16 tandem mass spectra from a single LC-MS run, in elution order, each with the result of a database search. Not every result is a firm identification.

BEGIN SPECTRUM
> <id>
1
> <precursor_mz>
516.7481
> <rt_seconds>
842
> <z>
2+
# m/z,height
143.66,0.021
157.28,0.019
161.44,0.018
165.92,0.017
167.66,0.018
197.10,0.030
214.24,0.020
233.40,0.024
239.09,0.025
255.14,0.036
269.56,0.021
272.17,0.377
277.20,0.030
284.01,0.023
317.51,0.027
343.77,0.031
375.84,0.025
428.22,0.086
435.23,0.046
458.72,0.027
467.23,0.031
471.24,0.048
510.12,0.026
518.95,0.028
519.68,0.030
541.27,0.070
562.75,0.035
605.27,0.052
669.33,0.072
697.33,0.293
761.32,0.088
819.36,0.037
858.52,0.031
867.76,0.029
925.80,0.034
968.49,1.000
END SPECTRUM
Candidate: GRVDGM[+15.9949]EPR
Assignment confidence: strong, 90%
Close rivals: none found
Fragment assignments: 197.10 [b2-NH3], 255.14 [y2-NH3], 272.17 [y2], 428.22 [b4], 467.23 [b5-H2O], 541.27 [y5-CH4SO], 605.27 [y5], 697.33 [b7-CH4SO], 761.32 [b7], 819.36 [y7]

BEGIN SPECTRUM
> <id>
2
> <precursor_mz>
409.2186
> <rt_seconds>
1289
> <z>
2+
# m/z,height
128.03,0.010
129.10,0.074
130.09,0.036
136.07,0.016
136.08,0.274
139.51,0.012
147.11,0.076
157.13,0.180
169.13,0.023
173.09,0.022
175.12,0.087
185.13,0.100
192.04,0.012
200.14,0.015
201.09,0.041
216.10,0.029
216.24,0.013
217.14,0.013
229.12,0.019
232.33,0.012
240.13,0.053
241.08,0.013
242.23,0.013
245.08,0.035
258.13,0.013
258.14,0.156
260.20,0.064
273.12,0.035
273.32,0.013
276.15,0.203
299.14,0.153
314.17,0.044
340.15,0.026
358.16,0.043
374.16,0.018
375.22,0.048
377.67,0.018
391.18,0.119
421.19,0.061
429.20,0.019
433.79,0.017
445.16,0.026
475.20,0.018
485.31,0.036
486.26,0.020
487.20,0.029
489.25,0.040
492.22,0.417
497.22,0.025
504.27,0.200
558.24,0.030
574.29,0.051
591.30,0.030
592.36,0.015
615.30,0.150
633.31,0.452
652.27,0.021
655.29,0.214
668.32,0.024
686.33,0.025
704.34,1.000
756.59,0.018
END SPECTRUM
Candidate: IAELDEK
Assignment confidence: strong, 85%
Close rivals: none found
Fragment assignments: 129.10 [y1-H2O], 130.09 [y1-NH3], 147.11 [y1], 157.13 [a2], 173.09 [internal AE-CO], 185.13 [b2], 201.09 [internal AE], 229.12 [internal LD], 245.08 [internal DE], 258.14 [y2-H2O], 276.15 [y2], 314.17 [b3], 340.15 [internal ELD-H2O], 358.16 [internal ELD], 374.16 [y3-NH3], 391.18 [y3], 429.20 [internal AELD], 486.26 [y4-H2O], 487.20 [internal ELDE], 504.27 [y4], 615.30 [y5-H2O], 633.31 [y5], 686.33 [y6-H2O], 704.34 [y6]

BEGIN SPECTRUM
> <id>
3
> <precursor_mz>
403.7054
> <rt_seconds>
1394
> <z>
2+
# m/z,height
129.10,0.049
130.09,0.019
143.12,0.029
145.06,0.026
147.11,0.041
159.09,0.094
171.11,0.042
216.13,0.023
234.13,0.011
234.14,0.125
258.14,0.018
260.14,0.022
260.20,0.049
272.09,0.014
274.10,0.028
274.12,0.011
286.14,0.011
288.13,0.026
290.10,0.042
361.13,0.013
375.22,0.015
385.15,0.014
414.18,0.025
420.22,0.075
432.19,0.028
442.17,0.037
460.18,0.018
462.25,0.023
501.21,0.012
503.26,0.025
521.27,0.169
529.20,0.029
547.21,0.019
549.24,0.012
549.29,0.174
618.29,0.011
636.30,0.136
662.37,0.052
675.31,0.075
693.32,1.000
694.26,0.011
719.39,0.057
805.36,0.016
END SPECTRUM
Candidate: TQMADIK
Assignment confidence: very weak, 30%
Close rivals: none found
Fragment assignments: 129.10 [y1-H2O], 130.09 [y1-NH3], 147.11 [y1], 260.20 [y2], 375.22 [y3], 414.18 [b4-H2O], 432.19 [b4], 529.20 [b5-H2O], 547.21 [b5]
Another precursor seems to contribute: SGLSSDLK, charge 2, m/z 403.72; its peaks: 145.06 [b2], 258.14 [b3], 462.25 [y4], 549.29 [y5], 662.37 [y6], 719.39 [y7]

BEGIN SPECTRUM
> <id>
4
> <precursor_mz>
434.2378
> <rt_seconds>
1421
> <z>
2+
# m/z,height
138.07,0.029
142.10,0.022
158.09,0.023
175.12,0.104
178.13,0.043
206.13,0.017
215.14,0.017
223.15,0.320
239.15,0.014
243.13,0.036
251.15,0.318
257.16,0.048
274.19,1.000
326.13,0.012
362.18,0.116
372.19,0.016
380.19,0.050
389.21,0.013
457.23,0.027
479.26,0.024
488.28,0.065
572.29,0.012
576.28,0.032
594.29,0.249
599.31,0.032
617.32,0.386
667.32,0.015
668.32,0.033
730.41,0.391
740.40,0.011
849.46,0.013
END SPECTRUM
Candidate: no reliable match

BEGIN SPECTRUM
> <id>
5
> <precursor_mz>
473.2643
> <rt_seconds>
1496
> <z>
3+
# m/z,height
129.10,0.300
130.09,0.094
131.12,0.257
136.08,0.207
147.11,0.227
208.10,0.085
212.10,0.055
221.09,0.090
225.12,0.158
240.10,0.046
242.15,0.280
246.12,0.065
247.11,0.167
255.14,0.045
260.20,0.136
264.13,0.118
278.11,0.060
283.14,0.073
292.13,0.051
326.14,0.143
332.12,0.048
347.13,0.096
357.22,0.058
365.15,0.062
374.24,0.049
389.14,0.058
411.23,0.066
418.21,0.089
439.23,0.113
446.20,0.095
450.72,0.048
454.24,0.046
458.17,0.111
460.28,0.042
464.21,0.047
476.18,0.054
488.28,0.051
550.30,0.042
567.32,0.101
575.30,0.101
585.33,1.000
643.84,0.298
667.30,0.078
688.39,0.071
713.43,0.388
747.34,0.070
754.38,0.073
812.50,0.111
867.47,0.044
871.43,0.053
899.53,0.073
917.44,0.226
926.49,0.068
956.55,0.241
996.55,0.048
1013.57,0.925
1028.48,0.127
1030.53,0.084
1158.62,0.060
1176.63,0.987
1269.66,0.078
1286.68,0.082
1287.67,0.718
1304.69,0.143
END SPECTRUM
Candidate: IQYGGSVKPNNIK
Assignment confidence: very strong, 99%
Close rivals: none found
Fragment assignments: 129.10 [y1-H2O], 130.09 [y1-NH3], 136.08 [Y immonium], 147.11 [y1], 212.10 [internal PN], 221.09 [internal YG], 225.12 [b2-NH3], 242.15 [b2], 260.20 [y2], 264.13 [internal QY-CO], 278.11 [internal YGG], 292.13 [internal QY], 326.14 [internal PNN], 357.22 [y6++], 365.15 [internal YGGS], 374.24 [y3], 439.23 [internal PNNI], 454.24 [internal KPNN], 488.28 [y4], 585.33 [y5], 643.84 [y12-H2O++], 713.43 [y6], 812.50 [y7], 899.53 [y8], 956.55 [y9], 996.55 [y10-NH3], 1013.57 [y10], 1158.62 [y11-H2O], 1176.63 [y11], 1286.68 [y12-H2O], 1287.67 [y12-NH3], 1304.69 [y12]

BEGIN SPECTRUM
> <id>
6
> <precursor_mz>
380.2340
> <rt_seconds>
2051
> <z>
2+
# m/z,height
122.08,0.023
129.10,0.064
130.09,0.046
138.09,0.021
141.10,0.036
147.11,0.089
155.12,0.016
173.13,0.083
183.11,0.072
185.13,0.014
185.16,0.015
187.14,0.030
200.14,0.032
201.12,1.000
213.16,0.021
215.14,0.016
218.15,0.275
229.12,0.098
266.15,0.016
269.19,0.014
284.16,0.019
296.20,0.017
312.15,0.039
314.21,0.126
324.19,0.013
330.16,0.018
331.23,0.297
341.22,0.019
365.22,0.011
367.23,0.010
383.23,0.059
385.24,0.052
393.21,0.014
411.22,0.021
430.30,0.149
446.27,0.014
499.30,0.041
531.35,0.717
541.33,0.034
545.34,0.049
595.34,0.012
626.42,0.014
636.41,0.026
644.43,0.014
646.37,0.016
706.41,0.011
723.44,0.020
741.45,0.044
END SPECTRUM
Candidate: DLTVIAK
Assignment confidence: very strong, 99%
Close rivals: none found
Fragment assignments: 129.10 [y1-H2O], 130.09 [y1-NH3], 147.11 [y1], 185.13 [internal IA], 185.16 [internal VI-CO], 187.14 [internal LT-CO], 200.14 [y2-H2O], 201.12 [a2], 213.16 [internal VI], 215.14 [internal LT], 218.15 [y2], 229.12 [b2], 312.15 [b3-H2O], 314.21 [y3-NH3], 330.16 [b3], 331.23 [y3], 385.24 [internal TVIA], 411.22 [b4-H2O], 430.30 [y4], 531.35 [y5], 595.34 [b6-H2O], 626.42 [y6-H2O], 644.43 [y6]

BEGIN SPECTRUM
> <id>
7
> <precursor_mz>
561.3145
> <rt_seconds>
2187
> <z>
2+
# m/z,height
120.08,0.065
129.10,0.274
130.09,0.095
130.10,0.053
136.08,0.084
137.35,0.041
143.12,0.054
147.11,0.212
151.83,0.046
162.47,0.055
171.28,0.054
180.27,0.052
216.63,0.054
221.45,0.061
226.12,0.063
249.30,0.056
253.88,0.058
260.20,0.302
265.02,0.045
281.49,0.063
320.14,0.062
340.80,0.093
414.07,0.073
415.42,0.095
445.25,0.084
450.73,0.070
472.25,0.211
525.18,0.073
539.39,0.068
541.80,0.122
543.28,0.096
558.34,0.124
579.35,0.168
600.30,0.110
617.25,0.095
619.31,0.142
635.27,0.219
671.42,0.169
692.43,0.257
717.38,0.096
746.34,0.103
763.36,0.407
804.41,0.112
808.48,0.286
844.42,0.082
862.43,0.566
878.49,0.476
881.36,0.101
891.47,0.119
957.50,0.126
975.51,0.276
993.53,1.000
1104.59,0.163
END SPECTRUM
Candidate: KDGELGYVLK
Assignment confidence: very strong, 99%
Close rivals: none found
Fragment assignments: 129.10 [y1-H2O], 130.09 [y1-NH3], 136.08 [Y immonium], 147.11 [y1], 226.12 [b2-H2O], 260.20 [y2], 543.28 [b5], 579.35 [y5], 600.30 [b6], 692.43 [y6], 746.34 [b7-NH3], 763.36 [b7], 844.42 [b8-H2O], 862.43 [b8], 878.49 [y8], 957.50 [b9-H2O], 975.51 [b9], 993.53 [y9]

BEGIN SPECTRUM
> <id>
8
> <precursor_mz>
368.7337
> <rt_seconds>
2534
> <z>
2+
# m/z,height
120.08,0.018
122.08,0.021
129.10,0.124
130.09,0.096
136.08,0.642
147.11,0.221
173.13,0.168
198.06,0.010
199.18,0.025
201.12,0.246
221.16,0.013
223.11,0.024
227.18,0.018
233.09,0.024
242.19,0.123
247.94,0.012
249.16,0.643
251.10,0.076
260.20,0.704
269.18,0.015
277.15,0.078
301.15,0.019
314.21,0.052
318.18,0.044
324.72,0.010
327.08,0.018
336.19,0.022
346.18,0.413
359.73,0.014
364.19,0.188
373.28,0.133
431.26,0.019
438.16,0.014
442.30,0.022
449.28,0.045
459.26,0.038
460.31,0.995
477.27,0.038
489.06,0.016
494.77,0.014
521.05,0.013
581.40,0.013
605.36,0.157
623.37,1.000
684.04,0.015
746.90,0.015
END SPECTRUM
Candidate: not identified

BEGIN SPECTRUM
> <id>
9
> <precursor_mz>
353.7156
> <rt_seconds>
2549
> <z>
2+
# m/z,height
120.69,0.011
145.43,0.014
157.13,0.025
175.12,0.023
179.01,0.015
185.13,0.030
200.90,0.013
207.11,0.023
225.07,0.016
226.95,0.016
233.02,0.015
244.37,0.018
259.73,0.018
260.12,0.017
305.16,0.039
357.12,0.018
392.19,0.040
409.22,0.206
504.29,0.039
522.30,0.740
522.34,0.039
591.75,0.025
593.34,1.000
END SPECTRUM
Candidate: no reliable match

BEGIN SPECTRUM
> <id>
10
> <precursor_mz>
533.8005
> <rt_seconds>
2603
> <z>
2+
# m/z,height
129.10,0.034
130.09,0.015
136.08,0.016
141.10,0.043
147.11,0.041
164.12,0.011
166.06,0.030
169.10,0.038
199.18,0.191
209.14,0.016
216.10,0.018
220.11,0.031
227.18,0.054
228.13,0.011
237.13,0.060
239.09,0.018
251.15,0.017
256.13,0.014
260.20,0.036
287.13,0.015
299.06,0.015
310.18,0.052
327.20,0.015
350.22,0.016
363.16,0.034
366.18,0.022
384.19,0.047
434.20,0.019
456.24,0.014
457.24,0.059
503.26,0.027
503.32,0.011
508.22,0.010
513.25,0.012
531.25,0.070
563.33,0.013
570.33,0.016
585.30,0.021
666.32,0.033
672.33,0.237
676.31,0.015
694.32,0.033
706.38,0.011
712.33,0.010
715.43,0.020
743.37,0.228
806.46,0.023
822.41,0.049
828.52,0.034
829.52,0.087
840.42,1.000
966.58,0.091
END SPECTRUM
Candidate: ILPASQFYK
Assignment confidence: very strong, 99%
Close rivals: none found
Fragment assignments: 129.10 [y1-H2O], 130.09 [y1-NH3], 136.08 [Y immonium], 141.10 [internal PA-CO], 147.11 [y1], 169.10 [internal PA], 199.18 [a2], 216.10 [internal SQ], 227.18 [b2], 256.13 [internal PAS], 287.13 [internal ASQ], 310.18 [y2], 363.16 [internal SQF], 384.19 [internal PASQ], 434.20 [internal ASQF], 457.24 [y3], 531.25 [internal PASQF], 585.30 [y4], 672.33 [y5], 694.32 [internal PASQFY], 743.37 [y6], 822.41 [y7-H2O], 840.42 [y7]
Another precursor seems to contribute: VHINVIEIK, charge 2, m/z 532.83; its peaks: 237.13 [b2], 260.20 [y2], 350.22 [b3], 563.33 [b5], 715.43 [y6], 828.52 [y7]

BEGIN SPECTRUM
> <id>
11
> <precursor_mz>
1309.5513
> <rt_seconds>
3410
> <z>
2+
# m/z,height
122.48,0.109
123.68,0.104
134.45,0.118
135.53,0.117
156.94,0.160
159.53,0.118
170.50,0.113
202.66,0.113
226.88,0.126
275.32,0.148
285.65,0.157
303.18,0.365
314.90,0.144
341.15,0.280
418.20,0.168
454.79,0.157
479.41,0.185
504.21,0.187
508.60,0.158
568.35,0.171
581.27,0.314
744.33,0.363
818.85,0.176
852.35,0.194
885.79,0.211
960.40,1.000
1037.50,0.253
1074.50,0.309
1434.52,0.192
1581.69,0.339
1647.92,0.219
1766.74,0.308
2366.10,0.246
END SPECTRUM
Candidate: ETQYAQMADYDQTISEYYDQR
Assignment confidence: strong, 90%
Close rivals: none found
Fragment assignments: 303.18 [y2], 341.15 [b3-H2O], 418.20 [y3], 504.21 [b4-H2O], 581.27 [y4], 744.33 [y5], 852.35 [b7], 960.40 [y7], 1766.74 [y14]

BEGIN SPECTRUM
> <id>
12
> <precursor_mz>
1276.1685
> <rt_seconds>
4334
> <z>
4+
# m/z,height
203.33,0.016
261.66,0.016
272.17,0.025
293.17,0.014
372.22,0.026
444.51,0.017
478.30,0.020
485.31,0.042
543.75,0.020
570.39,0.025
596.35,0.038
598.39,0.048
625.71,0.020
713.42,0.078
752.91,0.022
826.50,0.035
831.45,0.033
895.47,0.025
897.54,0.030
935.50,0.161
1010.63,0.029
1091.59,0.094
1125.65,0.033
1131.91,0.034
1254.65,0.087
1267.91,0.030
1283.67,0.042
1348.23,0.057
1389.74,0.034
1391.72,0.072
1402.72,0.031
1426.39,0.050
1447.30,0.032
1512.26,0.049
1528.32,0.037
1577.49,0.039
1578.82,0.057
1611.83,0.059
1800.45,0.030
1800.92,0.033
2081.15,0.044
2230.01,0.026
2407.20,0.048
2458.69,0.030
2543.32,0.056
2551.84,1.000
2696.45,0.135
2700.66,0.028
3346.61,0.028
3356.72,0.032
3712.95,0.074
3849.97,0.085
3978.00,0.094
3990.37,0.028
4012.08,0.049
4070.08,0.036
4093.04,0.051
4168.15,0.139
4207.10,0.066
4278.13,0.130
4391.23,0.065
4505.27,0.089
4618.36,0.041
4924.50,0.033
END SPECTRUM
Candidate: no confident match

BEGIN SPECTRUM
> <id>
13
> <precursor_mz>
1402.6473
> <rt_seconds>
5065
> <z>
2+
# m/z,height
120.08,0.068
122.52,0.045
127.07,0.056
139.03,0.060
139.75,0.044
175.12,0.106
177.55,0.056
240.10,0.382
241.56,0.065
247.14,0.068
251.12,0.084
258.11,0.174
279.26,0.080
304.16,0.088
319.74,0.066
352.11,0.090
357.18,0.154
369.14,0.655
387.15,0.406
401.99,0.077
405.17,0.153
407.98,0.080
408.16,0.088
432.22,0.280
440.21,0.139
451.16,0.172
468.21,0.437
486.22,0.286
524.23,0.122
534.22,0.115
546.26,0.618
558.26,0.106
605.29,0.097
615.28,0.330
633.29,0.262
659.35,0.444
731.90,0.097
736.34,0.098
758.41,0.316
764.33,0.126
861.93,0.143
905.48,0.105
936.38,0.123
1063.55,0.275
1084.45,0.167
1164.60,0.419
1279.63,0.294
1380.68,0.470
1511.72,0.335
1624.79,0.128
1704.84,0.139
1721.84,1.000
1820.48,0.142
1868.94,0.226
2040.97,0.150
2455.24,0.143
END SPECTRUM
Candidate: EQEVFMGDFPLMTDTGTFVINGAER
Assignment confidence: very strong, 99%
Close rivals: none found
Fragment assignments: 120.08 [F immonium], 175.12 [y1], 240.10 [b2-H2O], 247.14 [internal VF], 258.11 [b2], 304.16 [y2], 357.18 [internal QEV], 369.14 [b3-H2O], 387.15 [b3], 432.22 [y4], 451.16 [internal FMGD], 468.21 [b4-H2O], 486.22 [b4], 546.26 [y5], 558.26 [internal PLMTD], 605.29 [a5], 615.28 [b5-H2O], 633.29 [b5], 659.35 [y6], 736.34 [a6], 758.41 [y7], 764.33 [b6], 905.48 [y8], 936.38 [b8], 1063.55 [y10], 1164.60 [y11], 1279.63 [y12], 1380.68 [y13], 1511.72 [y14], 1624.79 [y15], 1721.84 [y16], 2040.97 [y19]

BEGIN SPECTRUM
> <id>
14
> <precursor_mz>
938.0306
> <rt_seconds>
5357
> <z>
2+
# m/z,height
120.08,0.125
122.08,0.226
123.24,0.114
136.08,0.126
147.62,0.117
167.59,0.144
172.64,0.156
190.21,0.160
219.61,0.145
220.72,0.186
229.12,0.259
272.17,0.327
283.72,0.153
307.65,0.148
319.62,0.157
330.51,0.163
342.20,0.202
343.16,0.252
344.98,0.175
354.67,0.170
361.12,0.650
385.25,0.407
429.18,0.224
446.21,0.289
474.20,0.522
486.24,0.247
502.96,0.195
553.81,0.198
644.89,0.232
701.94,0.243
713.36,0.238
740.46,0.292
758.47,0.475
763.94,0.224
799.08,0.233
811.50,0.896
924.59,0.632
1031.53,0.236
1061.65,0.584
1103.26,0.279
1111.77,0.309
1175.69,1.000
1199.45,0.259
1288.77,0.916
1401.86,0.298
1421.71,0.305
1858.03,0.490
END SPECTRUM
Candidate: MNDLIINHIAELILPR
Assignment confidence: very strong, 99%
Close rivals: none found
Fragment assignments: 229.12 [internal DL], 272.17 [y2], 342.20 [internal DLI], 343.16 [internal NDL], 361.12 [b3], 385.25 [y3], 446.21 [a4], 474.20 [b4], 644.89 [y11++], 740.46 [y6], 811.50 [y7], 924.59 [y8], 1061.65 [y9], 1175.69 [y10], 1288.77 [y11], 1401.86 [y12]

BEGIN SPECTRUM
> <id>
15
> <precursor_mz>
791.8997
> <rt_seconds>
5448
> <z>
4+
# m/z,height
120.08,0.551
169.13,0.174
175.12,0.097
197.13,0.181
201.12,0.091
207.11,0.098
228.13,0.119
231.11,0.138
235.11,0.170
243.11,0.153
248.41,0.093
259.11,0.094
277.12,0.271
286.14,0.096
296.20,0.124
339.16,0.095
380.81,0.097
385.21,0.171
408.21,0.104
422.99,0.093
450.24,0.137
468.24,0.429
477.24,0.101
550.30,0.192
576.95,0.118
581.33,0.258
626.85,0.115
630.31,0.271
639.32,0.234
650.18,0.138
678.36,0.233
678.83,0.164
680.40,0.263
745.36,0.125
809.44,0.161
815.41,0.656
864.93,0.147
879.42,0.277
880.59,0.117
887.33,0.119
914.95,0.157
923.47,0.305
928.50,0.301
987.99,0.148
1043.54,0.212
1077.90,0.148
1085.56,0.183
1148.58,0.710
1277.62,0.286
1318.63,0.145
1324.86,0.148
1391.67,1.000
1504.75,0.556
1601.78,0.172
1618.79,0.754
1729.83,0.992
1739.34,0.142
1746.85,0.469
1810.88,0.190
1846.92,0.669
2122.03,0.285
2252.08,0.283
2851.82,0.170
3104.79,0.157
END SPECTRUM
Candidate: FSPVVGDIVEFEVQNINEGYIHQVFER
Assignment confidence: very strong, 99%
Close rivals: none found
Fragment assignments: 120.08 [F immonium], 169.13 [internal PV-CO], 175.12 [y1], 197.13 [internal PV], 207.11 [a2], 228.13 [internal VQ], 235.11 [b2], 243.11 [internal QN], 259.11 [internal EF-H2O], 277.12 [internal EF], 286.14 [internal GDI], 296.20 [internal PVV], 385.21 [internal VGDI], 408.21 [y6++], 468.24 [internal PVVGD], 550.30 [y4], 581.33 [internal PVVGDI], 630.31 [y10-H2O++], 639.32 [y10++], 678.36 [y5], 864.93 [y14-H2O++], 914.95 [y15-NH3++], 923.47 [y15++], 928.50 [y7], 987.99 [y16++], 1043.54 [b10], 1148.58 [y9], 1277.62 [y10], 1391.67 [y11], 1504.75 [y12], 1601.78 [y13-NH3], 1618.79 [y13], 1729.83 [y14-NH3], 1746.85 [y14], 2122.03 [y17]

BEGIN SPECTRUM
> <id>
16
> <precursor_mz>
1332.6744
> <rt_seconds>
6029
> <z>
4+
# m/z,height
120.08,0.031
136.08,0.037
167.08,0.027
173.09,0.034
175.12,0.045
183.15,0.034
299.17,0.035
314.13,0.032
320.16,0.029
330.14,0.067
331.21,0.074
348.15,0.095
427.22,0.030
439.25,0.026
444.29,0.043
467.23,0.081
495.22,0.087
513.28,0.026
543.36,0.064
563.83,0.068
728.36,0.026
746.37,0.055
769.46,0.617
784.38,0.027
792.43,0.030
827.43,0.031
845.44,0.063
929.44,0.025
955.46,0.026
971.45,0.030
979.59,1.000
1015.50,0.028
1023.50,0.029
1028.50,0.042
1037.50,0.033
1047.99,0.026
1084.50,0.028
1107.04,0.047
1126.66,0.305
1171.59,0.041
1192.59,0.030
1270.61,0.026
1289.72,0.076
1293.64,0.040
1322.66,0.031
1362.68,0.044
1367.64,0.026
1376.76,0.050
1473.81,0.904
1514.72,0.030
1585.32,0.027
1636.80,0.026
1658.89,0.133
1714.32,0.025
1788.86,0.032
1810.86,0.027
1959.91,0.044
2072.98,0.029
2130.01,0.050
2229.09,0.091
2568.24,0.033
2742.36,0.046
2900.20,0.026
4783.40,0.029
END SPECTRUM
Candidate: no confident match

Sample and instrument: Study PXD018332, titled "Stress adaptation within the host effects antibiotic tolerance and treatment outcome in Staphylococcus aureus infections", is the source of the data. Species sampled: Staphylococcus aureus. Experimental condition: extract: insoluble protein fraction, trypsin digest. Digestion enzyme: trypsin. Measurements were performed with Q Exactive as the instrument.